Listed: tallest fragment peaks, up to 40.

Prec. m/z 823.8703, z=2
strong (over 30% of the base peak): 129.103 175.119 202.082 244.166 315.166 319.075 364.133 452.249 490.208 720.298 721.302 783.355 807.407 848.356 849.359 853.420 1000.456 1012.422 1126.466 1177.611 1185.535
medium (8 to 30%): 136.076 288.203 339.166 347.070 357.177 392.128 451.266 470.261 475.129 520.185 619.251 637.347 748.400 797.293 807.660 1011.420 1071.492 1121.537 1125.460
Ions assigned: 175.12 (y_1) | 288.20 (y_2) | 451.27 (y_3) | 637.35 (y_4) | 853.42 (y_6) | 1000.46 (y_7) | 1071.49 (y_8) | 1185.54 (y_9) | 202.08 (b_2) | 315.17 (b_3) | 1121.54 (y_9-CH4SO) | 136.08 (immonium Y)
Top hit: SNIM(ox)NAM(ox)SEWYLR
How sure: secure, 99%
PTMs: oxidation on M4 and oxidation on M7
Calculated monoisotopic mass: 1645.7229 Da
Error: +1.9 ppm
Source protein: Not1, isoform H (Not1, A0A0B4LEZ3)
Neutral mass: 1645.726 Da
Residues whose order the peaks leave open: S1-N2, S8-E9
Likely also present: C(nem)YQNYQTEC(nem)SR [z=2] - 392.13 (b_2) | 490.21 (y_3) | 520.19 (b_3) | 619.25 (y_4) | 720.30 (y_5) | 797.29 (b_5) | 848.36 (y_6) | 1011.42 (y_7) | 1125.46 (y_8)

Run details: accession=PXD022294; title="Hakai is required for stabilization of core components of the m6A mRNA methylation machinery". This one is from Drosophila melanogaster. The sample: strain: S2R+; material: cells; genotype: control knockdown (lacZ dsRNA). Protein cleavage by trypsin. The mass spectrometer used was Q Exactive Plus, with HCD as the fragmentation method.